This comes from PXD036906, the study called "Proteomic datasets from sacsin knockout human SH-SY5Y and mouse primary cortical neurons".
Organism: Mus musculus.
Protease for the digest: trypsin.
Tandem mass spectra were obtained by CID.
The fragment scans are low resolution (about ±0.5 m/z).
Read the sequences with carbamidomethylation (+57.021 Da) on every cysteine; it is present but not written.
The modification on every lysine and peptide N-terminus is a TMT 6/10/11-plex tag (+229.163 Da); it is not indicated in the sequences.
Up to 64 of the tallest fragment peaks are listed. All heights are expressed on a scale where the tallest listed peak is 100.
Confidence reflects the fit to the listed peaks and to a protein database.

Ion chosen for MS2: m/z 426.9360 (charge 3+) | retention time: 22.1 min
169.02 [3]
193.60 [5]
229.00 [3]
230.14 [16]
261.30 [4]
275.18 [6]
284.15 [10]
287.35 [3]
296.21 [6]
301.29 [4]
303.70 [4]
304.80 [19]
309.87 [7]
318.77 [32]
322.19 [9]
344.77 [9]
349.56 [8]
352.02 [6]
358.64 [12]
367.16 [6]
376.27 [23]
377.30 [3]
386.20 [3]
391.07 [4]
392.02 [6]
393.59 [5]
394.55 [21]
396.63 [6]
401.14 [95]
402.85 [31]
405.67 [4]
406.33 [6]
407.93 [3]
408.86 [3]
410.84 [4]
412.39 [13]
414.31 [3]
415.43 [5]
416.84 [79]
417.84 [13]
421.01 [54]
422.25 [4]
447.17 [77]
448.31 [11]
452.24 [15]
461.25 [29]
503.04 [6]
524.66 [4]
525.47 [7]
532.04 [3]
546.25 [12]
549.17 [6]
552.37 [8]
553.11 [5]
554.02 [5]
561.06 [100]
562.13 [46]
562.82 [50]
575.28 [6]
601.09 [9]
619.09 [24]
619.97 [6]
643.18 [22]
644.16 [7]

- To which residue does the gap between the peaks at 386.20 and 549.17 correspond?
  Peak-to-peak difference 162.97; matches tyrosine (Y), residue mass 163.06.

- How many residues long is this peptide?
  7 residues.

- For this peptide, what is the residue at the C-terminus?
  Lysine, K.

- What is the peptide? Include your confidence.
  RYSPVAK - confident

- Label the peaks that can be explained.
  416.84: b5 2+, 447.17: y2, 421.01: precursor-H2O 3+, 318.77: b3 2+, 376.27: y1, 643.18: y4, 452.24: b6 2+, 546.25: y3, 448.31: y2 13C, 322.19: y4 2+, 644.16: y4 13C, 549.17: b2, 377.30: y1 13C, 386.20: b1

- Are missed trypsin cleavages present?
  Missed cleavages: 1; C-terminal to R1.

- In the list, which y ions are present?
  y1, y2, y3 and y4.